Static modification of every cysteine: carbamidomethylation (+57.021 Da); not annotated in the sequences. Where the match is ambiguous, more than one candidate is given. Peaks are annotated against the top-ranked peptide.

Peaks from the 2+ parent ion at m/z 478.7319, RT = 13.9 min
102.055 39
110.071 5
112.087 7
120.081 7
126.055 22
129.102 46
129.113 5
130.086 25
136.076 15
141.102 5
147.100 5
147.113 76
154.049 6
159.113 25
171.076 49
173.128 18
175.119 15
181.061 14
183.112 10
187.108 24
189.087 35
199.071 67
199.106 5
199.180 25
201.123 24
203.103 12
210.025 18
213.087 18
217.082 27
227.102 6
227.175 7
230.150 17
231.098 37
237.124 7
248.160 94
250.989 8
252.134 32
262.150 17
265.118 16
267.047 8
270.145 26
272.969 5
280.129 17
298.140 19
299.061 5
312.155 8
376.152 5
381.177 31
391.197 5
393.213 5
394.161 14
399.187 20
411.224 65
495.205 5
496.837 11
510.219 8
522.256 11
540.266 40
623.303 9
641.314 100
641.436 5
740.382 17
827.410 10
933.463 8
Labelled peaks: 147.113 [y(1)], 248.160 [y(2)], 411.224 [y(3)], 540.266 [y(4)], 641.314 [y(5)], 740.382 [y(6)], 827.410 [y(7)], 217.082 [b(2)], 129.102 [y(1)-18], 130.086 [y(1)-17], 230.150 [y(2)-18], 393.213 [y(3)-18], 522.256 [y(4)-18], 623.303 [y(5)-18], 312.155 [y(5)-18^2], 199.071 [b(2)-18], 298.140 [b(3)-18], 399.187 [b(4)-18], 102.055 [a(1)], 189.087 [a(2)], 159.113 [internal-SV-28], 173.128 [internal-VT-28], 183.112 [internal-VT-18], 187.108 [internal-SV], 201.123 [internal-VT], 203.103 [internal-TE-28], 213.087 [internal-TE-18], 231.098 [internal-TE], 237.124 [internal-YT-28], 265.118 [internal-YT], 376.152 [internal-TEY-18], 394.161 [internal-TEY], 495.205 [internal-TEYT], 136.076 [imm. Y]
Proposed peptide: ESVTEYTK, probability 0.99
Mods: none
Explained intensity: 71%
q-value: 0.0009
Order not shown by the fragments: none

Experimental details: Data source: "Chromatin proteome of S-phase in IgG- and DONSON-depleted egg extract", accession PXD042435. The material is from Xenopus laevis. The proteins underwent trypsin digestion. The data come from Orbitrap Fusion Lumos.